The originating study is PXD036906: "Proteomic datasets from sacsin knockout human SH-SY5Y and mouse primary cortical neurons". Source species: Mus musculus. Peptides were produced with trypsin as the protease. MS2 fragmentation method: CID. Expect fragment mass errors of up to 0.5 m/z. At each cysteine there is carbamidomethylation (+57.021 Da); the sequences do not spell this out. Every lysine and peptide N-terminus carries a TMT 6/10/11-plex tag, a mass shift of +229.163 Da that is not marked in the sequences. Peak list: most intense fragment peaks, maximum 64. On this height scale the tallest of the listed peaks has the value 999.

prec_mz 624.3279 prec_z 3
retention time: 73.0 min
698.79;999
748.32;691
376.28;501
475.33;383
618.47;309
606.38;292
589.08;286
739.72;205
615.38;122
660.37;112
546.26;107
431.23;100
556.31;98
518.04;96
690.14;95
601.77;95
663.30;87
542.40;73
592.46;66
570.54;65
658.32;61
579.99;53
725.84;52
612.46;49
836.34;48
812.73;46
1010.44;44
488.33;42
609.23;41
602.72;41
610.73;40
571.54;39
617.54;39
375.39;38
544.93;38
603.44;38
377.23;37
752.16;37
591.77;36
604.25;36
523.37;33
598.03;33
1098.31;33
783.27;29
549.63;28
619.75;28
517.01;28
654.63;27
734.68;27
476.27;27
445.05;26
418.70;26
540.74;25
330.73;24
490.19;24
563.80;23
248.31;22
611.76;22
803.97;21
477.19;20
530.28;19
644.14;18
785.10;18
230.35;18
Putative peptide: NTFCSGSDLNAVK - 99%
Mods: only the fixed ones
Calculated monoisotopic mass: 1869.9660 Da
Intensity explained: 60%
Bonds covered: 7 of 12
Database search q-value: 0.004
Protein match: Ethylmalonyl-CoA decarboxylase (Echdc1, Q9D9V3)
Position in protein: 124-136
Organism: Mus musculus
Precursor neutral mass: 1869.962 Da
Assignments:
698.79;999 [b11^2]
748.32;691 [b12^2]
376.28;501 [y1]
475.33;383 [y2]
618.47;309 [parent-H2O^3]
606.38;292 [b9^2]
589.08;286 [?]
739.72;205 [?]
615.38;122 [?]
660.37;112 [y4]
546.26;107 [y3]
431.23;100 [?]
556.31;98 [?]
518.04;96 [?]
690.14;95 [?]
601.77;95 [?]
663.30;87 [b10^2]
542.40;73 [?]
592.46;66 [b3]
570.54;65 [?]
658.32;61 [?]
579.99;53 [?]
725.84;52 [?]
612.46;49 [?]
836.34;48 [?]
812.73;46 [?]
1010.44;44 [?]
488.33;42 [y7^2]
609.23;41 [?]
602.72;41 [?]
610.73;40 [?]
571.54;39 [?]
617.54;39 [?]
375.39;38 [?]
544.93;38 [?]
603.44;38 [?]
377.23;37 [y1+i]
752.16;37 [?]
591.77;36 [?]
604.25;36 [?]
523.37;33 [?]
598.03;33 [?]
1098.31;33 [?]
783.27;29 [?]
549.63;28 [?]
619.75;28 [?]
517.01;28 [y8^2]
654.63;27 [?]
734.68;27 [?]
476.27;27 [y2+i]
445.05;26 [?]
418.70;26 [?]
540.74;25 [b8-H2O^2]
330.73;24 [y4^2]
490.19;24 [?]
563.80;23 [?]
248.31;22 [?]
611.76;22 [?]
803.97;21 [?]
477.19;20 [?]
530.28;19 [?]
644.14;18 [?]
785.10;18 [?]
230.35;18 [?]